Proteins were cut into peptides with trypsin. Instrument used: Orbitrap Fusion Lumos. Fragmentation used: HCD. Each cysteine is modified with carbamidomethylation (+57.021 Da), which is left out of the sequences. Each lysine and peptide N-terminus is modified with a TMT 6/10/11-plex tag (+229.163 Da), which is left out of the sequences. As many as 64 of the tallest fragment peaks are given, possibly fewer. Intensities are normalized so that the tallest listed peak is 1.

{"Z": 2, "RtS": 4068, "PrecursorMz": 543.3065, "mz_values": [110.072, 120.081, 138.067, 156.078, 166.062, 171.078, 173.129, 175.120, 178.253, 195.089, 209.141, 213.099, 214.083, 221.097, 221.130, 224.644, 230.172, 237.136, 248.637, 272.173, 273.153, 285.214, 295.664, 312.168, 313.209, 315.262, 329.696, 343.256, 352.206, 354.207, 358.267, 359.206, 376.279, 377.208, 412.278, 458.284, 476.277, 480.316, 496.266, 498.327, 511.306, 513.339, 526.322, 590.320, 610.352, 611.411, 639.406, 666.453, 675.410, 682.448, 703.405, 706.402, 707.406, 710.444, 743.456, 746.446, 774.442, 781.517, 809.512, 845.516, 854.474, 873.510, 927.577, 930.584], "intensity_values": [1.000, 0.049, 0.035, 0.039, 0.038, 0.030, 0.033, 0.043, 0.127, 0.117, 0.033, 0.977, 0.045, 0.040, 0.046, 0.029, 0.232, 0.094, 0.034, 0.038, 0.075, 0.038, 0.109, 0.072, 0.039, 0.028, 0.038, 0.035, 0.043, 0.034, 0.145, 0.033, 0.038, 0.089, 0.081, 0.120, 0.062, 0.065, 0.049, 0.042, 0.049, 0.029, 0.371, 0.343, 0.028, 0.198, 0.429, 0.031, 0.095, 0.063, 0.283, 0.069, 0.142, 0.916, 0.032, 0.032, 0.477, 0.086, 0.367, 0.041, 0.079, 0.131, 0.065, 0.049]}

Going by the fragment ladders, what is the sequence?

With a charge of 2+, the precursor at m/z 543.3065 amounts to 1084.598 Da as a neutral molecule.

The b ions, taken from the N-terminus, build up from a proton (1.007):
b1 377.208: +376.201 = M(+15.99) with the terminal +229.16
b2 476.277: +99.069 = V
b3 590.320: +114.043 = N
b4 703.405: +113.085 = L/I
b5 774.442: +71.037 = A
b6 873.510: +99.068 = V
Difference between MH+ less water and the last b ion: 194.09 = a mass that would fit G + H

Sequence with mass gaps: M[+15.9949]VNLAV[194.09 Da]. L is written for L/I.

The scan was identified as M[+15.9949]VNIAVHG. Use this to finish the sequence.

The gap of 194.09 is HG, calculated 194.080.
Its calculated mass is 1084.590 Da, and the precursor gives 1084.598.

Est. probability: 0.99
Annotated peaks: {"immonium H": 110.072, "y2-18": 195.089, "y2": 213.099, "intact tag": 230.172, "y3": 312.168, "b1": 377.208, "b2-64": 412.278, "b2": 476.277, "prec-64^2": 511.306, "b3-64": 526.322, "b3": 590.320, "b4-64": 639.406, "a4": 675.410, "b4": 703.405, "b5-64": 710.444, "a5": 746.446, "b5": 774.442, "b6-64": 809.512, "a6": 845.516, "b6": 873.510}